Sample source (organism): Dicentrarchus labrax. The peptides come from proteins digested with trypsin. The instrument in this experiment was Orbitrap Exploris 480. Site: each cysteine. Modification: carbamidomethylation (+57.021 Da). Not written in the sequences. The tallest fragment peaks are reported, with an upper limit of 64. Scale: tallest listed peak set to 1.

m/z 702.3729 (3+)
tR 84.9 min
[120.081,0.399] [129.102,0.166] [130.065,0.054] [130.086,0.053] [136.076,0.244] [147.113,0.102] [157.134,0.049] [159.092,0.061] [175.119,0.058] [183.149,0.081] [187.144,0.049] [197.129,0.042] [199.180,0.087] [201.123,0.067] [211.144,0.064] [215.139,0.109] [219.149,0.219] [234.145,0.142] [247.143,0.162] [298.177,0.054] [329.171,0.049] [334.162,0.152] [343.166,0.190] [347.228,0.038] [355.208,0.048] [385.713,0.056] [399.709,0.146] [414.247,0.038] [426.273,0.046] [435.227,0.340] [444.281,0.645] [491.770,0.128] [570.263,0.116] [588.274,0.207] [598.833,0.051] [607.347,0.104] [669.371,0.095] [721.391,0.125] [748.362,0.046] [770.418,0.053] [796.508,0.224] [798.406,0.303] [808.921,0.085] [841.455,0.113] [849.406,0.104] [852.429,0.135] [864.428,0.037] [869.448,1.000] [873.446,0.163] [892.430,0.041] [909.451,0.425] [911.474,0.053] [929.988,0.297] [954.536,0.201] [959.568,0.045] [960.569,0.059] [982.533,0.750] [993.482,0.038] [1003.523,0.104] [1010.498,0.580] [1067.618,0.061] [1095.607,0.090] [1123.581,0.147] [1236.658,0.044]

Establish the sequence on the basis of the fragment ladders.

The precursor m/z of 702.3729 at charge 3+ translates to a neutral mass of 2104.097 Da.

y-ion ladder, read starting at the C-terminus, from H2O plus a proton (19.018):
y1 147.113: +128.095 = K
y2 234.145: +87.032 = S
y3 347.228: +113.083 = L/I
y4 444.281: +97.053 = P
y5 607.347: +163.066 = Y
y6 721.391: +114.044 = N
y7 852.429: +131.038 = M
y8 909.451: +57.022 = G
y9 1010.498: +101.047 = T
y10 1123.581: +113.083 = L/I
y11 1236.658: +113.077 = L/I
Spacing between the final y ion and MH+: 868.45 = an unresolved gap

Start at 1.007 (a proton) and follow the b series from the N-terminus:
b 588.274: +587.267 = an unresolved gap
b 798.406: +210.132 = possibly L/I + P (order not shown)
b 869.448: +71.042 = A
b 982.533: +113.085 = L/I
b 1095.607: +113.074 = L/I

What the steps support is [587.267][210.132]ALLTGMNYPLSK; they leave the rest open. I and L are not distinguished.

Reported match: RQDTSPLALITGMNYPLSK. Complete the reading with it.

- RQDTS: calculated 587.266, observed 587.267
- PL: calculated 210.137, observed 210.132
Its calculated mass is 2104.099 Da, and the precursor gives 2104.097.

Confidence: 99%
Annotation: y1-H2O (129.10), y1-NH3 (130.09), Y immonium (136.08), y1 (147.11), int. PL-CO (183.15), int. IT-CO (187.14), int. IT-H2O (197.13), int. LS (201.12), int. PL (211.14), int. IT (215.14), y2 (234.15), int. SPL (298.18), b6-H2O^2 (334.16), b6^2 (343.17), y3 (347.23), b7^2 (399.71), y4-H2O (426.27), b8^2 (435.23), y4 (444.28), b9^2 (491.77), b5-H2O (570.26), b5 (588.27), b11^2 (598.83), y5 (607.35), y6 (721.39), a7 (770.42), b7 (798.41), a8 (841.46), y7 (852.43), b8 (869.45), y8-NH3 (892.43), y8 (909.45), a9 (954.54), b9 (982.53), y9 (1010.50), a10 (1067.62), b10 (1095.61), y10 (1123.58), y11 (1236.66)